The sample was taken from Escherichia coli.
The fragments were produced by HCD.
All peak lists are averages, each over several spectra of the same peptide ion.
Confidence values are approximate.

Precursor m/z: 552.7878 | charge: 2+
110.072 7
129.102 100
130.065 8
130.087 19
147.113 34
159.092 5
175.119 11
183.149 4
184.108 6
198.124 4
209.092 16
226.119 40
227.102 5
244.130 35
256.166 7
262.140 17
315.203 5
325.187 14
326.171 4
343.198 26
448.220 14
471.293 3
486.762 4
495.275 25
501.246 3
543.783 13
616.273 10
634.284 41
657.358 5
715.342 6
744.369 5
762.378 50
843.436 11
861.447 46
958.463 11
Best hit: DKVKGEWDK
Probability correct: 0.99
Modifications: none
Formula: C49H77N13O16
Intensity explained: 89%
Backbone bonds with an ion: 7 of 8
Organism: Escherichia coli
Order taken from the database: G5-E6
Fragment annotation:
110.072 7 none
129.102 100 y1-H2O
130.065 8 none
130.087 19 y1-NH3
147.113 34 y1
159.092 5 immonium W
175.119 11 none
183.149 4 none
184.108 6 none
198.124 4 none
209.092 16 none
226.119 40 b2-H2O
227.102 5 b2-NH3
244.130 35 b2
256.166 7 none
262.140 17 y2
315.203 5 a3
325.187 14 b3-H2O
326.171 4 b3-NH3
343.198 26 b3
448.220 14 y3
471.293 3 b4
486.762 4 y8-NH3²⁺
495.275 25 y8²⁺
501.246 3 internal KGEW
543.783 13 prec-H2O²⁺
616.273 10 y5-H2O
634.284 41 y5
657.358 5 b6
715.342 6 none
744.369 5 y6-H2O
762.378 50 y6
843.436 11 b7
861.447 46 y7
958.463 11 b8